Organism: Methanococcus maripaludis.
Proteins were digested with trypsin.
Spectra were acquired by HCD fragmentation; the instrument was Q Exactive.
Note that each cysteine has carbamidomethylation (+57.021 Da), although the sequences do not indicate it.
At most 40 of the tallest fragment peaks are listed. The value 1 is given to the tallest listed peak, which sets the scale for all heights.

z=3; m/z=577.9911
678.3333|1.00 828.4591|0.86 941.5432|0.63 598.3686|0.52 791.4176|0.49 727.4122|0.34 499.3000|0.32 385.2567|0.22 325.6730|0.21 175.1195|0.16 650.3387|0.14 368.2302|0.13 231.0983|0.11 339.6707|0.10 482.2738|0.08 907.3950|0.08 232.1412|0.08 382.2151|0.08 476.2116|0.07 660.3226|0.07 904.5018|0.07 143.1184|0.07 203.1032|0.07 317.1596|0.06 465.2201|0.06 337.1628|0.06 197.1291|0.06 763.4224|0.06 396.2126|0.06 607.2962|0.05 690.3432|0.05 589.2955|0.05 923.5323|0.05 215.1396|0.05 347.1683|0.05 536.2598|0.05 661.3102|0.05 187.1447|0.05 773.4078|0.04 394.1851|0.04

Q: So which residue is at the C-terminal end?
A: R, that is, arginine.

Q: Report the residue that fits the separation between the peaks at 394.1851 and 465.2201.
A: The spacing comes out at 71.0350. That corresponds to alanine (A), residue mass 71.0371.

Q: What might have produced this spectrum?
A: AAGHGANVIITEVNPIR (prob. 0.99)

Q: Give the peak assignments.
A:
- 175.1195: y1
- 187.1447: internal IT-CO
- 197.1291: internal IT-H2O
- 203.1032: internal TE-CO
- 215.1396: internal IT
- 231.0983: internal TE
- 337.1628: b4
- 339.6707: b8^2
- 368.2302: y3-NH3
- 385.2567: y3
- 394.1851: b5
- 396.2126: b9^2
- 465.2201: b6
- 482.2738: y4-NH3
- 499.3000: y4
- 598.3686: y5
- 650.3387: a8
- 660.3226: b8-H2O
- 661.3102: b8-NH3
- 678.3333: b8
- 727.4122: y6
- 763.4224: a9
- 773.4078: b9-H2O
- 791.4176: b9
- 828.4591: y7
- 904.5018: b10
- 923.5323: y8-H2O
- 941.5432: y8
Probable co-eluting peptide: AVDDAVGVVGCTIEDGR, 3+, precursor 578.28. Ions: y2 232.1412, y3 347.1683, y4 476.2116, y5 589.2955, y6 690.3432, y8 907.3950